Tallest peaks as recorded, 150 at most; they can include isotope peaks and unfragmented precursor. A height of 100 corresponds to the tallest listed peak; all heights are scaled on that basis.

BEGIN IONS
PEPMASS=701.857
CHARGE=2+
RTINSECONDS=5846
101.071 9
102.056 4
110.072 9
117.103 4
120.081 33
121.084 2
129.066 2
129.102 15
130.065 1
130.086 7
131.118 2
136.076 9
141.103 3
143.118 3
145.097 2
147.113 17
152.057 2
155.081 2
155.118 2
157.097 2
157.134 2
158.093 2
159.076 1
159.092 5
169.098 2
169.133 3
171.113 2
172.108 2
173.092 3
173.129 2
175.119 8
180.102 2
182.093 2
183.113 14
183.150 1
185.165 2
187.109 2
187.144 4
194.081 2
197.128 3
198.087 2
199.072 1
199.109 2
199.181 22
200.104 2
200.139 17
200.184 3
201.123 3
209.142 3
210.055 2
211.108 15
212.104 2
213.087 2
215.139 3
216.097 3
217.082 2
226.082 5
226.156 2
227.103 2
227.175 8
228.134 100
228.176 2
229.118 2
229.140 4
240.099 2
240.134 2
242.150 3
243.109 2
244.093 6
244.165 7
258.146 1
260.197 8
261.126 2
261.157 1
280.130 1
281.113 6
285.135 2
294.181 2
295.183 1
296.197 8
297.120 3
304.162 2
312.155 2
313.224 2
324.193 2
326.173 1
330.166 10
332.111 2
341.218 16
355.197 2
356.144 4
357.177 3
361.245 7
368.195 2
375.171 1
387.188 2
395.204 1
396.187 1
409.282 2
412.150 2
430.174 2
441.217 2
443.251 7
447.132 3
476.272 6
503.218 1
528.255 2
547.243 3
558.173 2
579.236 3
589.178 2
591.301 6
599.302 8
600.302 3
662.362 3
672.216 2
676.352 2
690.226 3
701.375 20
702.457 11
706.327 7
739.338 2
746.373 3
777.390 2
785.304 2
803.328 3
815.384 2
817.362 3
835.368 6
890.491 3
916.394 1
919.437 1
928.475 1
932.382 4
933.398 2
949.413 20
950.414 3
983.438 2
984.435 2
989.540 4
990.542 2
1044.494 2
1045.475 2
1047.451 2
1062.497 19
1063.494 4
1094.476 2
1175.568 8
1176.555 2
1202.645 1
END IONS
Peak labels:
- y1, 147.113
- y2, 260.197
- y3, 361.245
- y4, 476.272
- y5, 591.301
- y6, 706.327
- y7, 835.368
- y8, 949.413
- y9, 1062.497
- b2, 228.134
- b3, 341.218
- y1-H2O, 129.102
- y1-NH3, 130.086
- y7-H2O, 817.362
- y8-NH3, 932.382
- y9-H2O, 1044.494
- y9-NH3, 1045.475
- b2-NH3, 211.108
- b3-NH3, 324.193
- a2, 200.139
- a3, 313.224
- int TI-CO, 187.144
- int TI-H2O, 197.128
- int DT-H2O, 199.072
- int IL-CO, 199.181
- int TI, 215.139
- int NE-CO, 216.097
- int DT, 217.082
- int NE-H2O, 226.082
- int IL, 227.175
- int NE, 244.093
- int DTI-H2O, 312.155
- int DTI, 330.166
- int DDT, 332.111
- int LNE, 357.177
- imm E, 102.056
- int IL-CO 13C, 200.184
- int IL 13C, 228.176
- b2 13C, 229.140
- y8 13C, 950.414
- y9 13C, 1063.494
Candidate peptides:
1. LNILNEDDDTIK	99%
Mods: none; Formula: C59H99N15O24; Theoretical neutral mass: 1401.6987 Da; Explained intensity: 51%; Source protein: Choline/carnitine acyltransferase domain-containing protein (CELE_T20B3.1, A0A486WVT5); Protein positions: 189-200; Organism: Caenorhabditis elegans; Residues whose order the peaks leave open: L1-N2

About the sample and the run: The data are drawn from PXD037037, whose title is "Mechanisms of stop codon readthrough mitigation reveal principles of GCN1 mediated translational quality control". The study's record names Caenorhabditis elegans and Homo sapiens. Enzyme used for proteolysis: trypsin. Instrument and fragmentation method: Q Exactive HF, HCD.